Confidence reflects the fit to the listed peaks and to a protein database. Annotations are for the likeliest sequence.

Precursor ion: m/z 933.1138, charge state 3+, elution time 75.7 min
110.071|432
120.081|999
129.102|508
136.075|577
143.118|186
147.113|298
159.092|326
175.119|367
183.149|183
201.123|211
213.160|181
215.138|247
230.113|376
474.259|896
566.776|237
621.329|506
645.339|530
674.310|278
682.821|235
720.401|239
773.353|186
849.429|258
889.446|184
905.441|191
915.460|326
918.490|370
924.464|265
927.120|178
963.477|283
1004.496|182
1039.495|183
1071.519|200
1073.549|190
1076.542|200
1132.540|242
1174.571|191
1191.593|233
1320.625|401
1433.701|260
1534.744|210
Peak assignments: 147.113 is y1 +K | 474.259 is y4 +PET | 621.329 is y5 +F | 720.401 is y6 +V | 849.429 is y7 +E | 963.477 is y8 +N | 1076.542 is y9 +L | 1191.593 is y10 +D | 1320.625 is y11 +E | 1433.701 is y12 +I | 1534.744 is y13 +T | 645.339 is b5 | 889.446 is b7 +PF | 1004.496 is b8 +D | 1132.540 is b9 +Q | 566.776 is b9²⁺ | 682.821 is b11²⁺ +MT | 1039.495 is b17²⁺ | 129.102 is y1-H2O | 1174.571 is y10-NH3 | 674.310 is b11-NH3²⁺ | 927.120 is precursor-H2O³⁺ | 215.138 is internal-TI | 120.081 is immonium F
Likeliest peptide: LRN[+0.9840]M[+15.9949]IPFDQMTIEDLNEVFPETK (prob. 0.95)
Modified residues: deamidation on N3 and oxidation on M4; Monoisotopic mass: 2796.3350 Da; Precursor error: -5.5 ppm; Bond coverage: 15 of 22; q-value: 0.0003; Neutral mass: 2796.320 Da; Stretches of unproven order: L1-I5, P6-F7, P20-T22

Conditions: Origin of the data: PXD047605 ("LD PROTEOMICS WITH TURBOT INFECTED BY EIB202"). Sample origin: Scophthalmus maximus. Conditions of this sample: material: liver lipid droplets; time: 48 hours post-injection; treatment: PBS injection (control). The enzyme used for digestion was trypsin. Instrument used: Q Exactive HF. Fragmentation used: HCD.